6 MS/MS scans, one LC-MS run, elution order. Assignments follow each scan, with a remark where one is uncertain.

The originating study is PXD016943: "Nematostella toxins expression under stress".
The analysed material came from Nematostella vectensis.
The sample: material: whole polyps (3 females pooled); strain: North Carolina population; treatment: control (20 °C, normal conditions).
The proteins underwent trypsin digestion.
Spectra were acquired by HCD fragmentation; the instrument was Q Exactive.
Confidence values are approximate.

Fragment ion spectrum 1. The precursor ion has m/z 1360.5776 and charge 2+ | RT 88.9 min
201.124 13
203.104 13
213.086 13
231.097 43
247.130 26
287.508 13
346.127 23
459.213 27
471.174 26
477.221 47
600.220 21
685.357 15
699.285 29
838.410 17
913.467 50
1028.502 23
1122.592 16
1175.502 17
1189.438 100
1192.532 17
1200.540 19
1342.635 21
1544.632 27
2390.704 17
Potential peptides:
* LEKENAEVDGDDDNPDEEEVTEDI as its M+1 isotope, 90%
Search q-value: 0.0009
Protein match: Eukaryotic translation initiation factor 2 subunit 1 (NEMVEDRAFT_v1g185797, A7S534)
Protein's organism: Nematostella vectensis
What each peak is: 247.130 [y(2) +DI], 477.221 [y(4) +TE], 1175.502 [y(10)], 685.357 [b(6)], 913.467 [b(8) +EV], 1028.502 [b(9) +D], 1200.540 [b(11) +GD], 1544.632 [b(14) +DDN], 459.213 [y(4)-H2O], 346.127 [int TED], 471.174 [int PDEE], 600.220 [int PDEEE], 699.285 [int PDEEEV]

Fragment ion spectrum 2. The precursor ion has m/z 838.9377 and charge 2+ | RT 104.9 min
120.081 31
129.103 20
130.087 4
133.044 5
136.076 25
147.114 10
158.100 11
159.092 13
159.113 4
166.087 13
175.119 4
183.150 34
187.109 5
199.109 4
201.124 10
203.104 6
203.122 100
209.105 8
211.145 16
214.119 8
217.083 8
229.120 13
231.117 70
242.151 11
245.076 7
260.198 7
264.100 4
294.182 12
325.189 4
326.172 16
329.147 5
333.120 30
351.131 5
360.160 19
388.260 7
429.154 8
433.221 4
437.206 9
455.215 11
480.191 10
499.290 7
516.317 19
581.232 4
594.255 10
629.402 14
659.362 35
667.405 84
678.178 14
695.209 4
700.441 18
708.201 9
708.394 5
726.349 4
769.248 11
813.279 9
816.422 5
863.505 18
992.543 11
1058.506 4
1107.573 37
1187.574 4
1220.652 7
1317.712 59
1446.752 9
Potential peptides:
* MVEPIDEYAIQQLK, 99%
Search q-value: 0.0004
What each peak is: 147.114 [y(1) +K], 260.198 [y(2) +L], 388.260 [y(3) +Q], 516.317 [y(4) +Q], 629.402 [y(5) +I], 700.441 [y(6) +A], 863.505 [y(7) +Y], 992.543 [y(8) +E], 1107.573 [y(9) +D], 1220.652 [y(10) +I], 1317.712 [y(11) +P], 659.362 [y(11)²⁺], 1446.752 [y(12) +E], 231.117 [b(2) +MV], 360.160 [b(3) +E], 129.103 [y(1)-H2O], 130.087 [y(1)-NH3], 499.290 [y(4)-NH3], 203.122 [a(2)], 183.150 [int PI-CO], 201.124 [int VE-CO], 211.145 [int PI], 217.083 [int DE-CO], 229.120 [int VE], 242.151 [int IQ], 245.076 [int DE], 326.172 [int VEP], 455.215 [int EPID], 136.076 [immonium Y]

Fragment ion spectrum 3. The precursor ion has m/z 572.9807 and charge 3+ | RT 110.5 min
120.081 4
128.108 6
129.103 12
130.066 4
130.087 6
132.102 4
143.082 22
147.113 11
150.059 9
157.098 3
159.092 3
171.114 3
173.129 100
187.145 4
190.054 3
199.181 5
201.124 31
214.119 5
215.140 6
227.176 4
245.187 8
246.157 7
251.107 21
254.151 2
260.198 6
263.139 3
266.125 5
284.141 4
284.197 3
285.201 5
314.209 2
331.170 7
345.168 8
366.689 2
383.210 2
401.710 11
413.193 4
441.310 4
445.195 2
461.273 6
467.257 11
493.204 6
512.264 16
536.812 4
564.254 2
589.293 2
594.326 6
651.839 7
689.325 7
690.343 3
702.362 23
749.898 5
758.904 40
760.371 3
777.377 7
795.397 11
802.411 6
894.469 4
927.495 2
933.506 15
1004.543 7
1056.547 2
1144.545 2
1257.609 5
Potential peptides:
* LLEMVPGVVSTEVDAR as its M+2 isotope, 55%
* none of these, 45%
What each peak is: 246.157 [y(2) +AR], 589.293 [y(5) +EVD], 690.343 [y(6) +T], 777.377 [y(7) +S], 227.176 [b(2) +LL], 199.181 [a(2)]

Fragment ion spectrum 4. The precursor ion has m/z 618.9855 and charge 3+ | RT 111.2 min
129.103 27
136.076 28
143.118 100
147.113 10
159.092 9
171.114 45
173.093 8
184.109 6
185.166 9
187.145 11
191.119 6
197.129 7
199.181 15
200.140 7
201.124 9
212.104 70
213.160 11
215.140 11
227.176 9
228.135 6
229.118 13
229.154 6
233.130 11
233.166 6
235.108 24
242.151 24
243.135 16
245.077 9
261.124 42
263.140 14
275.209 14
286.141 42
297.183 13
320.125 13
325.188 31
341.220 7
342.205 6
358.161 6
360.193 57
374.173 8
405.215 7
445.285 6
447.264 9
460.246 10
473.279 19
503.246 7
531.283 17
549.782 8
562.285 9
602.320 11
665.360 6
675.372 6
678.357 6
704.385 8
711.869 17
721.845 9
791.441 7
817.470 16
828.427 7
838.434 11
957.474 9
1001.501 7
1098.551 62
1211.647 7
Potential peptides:
* GLDFPNLPYYIDGDKK, 99%
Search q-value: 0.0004
Protein match: glutathione transferase (NEMVEDRAFT_v1g184426, A7S183)
Protein's organism: Nematostella vectensis
What each peak is: 147.113 [y(1) +K], 275.209 [y(2) +K], 562.285 [y(5) +DGD], 675.372 [y(6) +I], 838.434 [y(7) +Y], 1001.501 [y(8) +Y], 1098.551 [y(9) +P], 549.782 [y(9)²⁺], 711.869 [y(12)²⁺ +PNL], 171.114 [b(2) +GL], 286.141 [b(3) +D], 129.103 [y(1)-H2O], 143.118 [a(2)], 325.188 [int PNL], 136.076 [immonium Y]

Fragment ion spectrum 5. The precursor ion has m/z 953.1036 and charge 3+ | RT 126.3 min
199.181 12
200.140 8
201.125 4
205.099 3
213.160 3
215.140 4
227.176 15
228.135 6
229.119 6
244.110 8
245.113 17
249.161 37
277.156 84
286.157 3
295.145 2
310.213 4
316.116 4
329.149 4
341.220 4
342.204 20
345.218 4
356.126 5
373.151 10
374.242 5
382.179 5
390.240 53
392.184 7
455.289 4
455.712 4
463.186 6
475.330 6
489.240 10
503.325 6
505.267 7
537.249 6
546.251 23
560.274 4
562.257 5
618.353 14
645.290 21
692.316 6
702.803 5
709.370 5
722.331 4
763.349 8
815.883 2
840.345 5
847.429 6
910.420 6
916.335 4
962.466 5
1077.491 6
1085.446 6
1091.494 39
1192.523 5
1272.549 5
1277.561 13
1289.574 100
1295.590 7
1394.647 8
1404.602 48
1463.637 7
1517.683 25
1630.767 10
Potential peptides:
* FGEEVDYSTGPIVWGEPGTNGQHAFY, 90%
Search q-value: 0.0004
Protein match: Glucose-6-phosphate isomerase (NEMVEDRAFT_v1g189712, A7SGU1)
Protein's organism: Nematostella vectensis
What each peak is: 329.149 [y(2) +FY], 537.249 [y(4) +HA], 722.331 [y(6) +GQ], 1091.494 [y(10)], 546.251 [y(10)²⁺], 1277.561 [y(12) +GE], 1463.637 [y(13) +W], 205.099 [b(2) +FG], 463.186 [b(4) +EE], 562.257 [b(5) +V], 840.345 [b(7) +DY], 1085.446 [b(10) +STG], 1295.590 [b(12) +PI], 1394.647 [b(13) +V], 382.179 [y(3)-H2O]

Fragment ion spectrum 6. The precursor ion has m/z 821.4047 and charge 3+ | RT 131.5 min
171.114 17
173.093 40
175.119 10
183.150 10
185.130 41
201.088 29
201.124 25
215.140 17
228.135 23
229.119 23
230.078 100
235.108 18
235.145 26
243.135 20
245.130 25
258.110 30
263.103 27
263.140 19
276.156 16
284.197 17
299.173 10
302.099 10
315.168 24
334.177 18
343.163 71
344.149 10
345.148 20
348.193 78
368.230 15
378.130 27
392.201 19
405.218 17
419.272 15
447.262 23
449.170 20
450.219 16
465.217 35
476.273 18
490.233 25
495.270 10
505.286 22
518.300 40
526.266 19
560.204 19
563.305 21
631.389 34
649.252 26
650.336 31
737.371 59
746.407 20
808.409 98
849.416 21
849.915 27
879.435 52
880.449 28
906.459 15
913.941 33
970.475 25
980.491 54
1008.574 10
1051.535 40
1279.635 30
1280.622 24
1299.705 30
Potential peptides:
* LAYVALDFEQEM(ox)ATAAASSSLEK as its M+1 isotope, 98%
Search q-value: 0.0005
Protein match: Actin (NEMVEDRAFT_v1g169611, A7SEB1)
Protein's organism: Nematostella vectensis
What each peak is: 276.156 [y(2) +EK], 476.273 [y(4) +SL], 563.305 [y(5) +S], 650.336 [y(6) +S], 185.130 [b(2) +LA], 348.193 [b(3) +Y], 447.262 [b(4) +V], 518.300 [b(5) +A], 631.389 [b(6) +L], 746.407 [b(7) +D], 1279.635 [b(11)]